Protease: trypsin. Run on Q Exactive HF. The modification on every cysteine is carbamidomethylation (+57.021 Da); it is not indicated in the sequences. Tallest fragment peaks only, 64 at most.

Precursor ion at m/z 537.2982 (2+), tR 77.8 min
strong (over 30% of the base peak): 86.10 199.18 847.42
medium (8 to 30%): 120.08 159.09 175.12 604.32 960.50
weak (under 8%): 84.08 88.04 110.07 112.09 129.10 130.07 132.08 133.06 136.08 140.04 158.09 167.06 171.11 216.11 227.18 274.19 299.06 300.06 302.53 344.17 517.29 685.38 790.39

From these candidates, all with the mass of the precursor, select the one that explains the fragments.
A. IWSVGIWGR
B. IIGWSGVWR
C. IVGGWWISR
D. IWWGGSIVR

Pick B, IIGWSGVWR. Count of matched b and y ions: 2 for A, 6 for B, 2 for C and 3 for D.

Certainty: 99%
What each peak is:
86.10 → L/I immonium
112.09 → R-NH3 immonium
158.09 → y1-NH3
159.09 → W immonium
171.11 → internal IG
175.12 → y1
199.18 → a2
227.18 → b2
344.17 → y2-NH3
517.29 → y4
604.32 → y5
847.42 → y7
960.50 → y8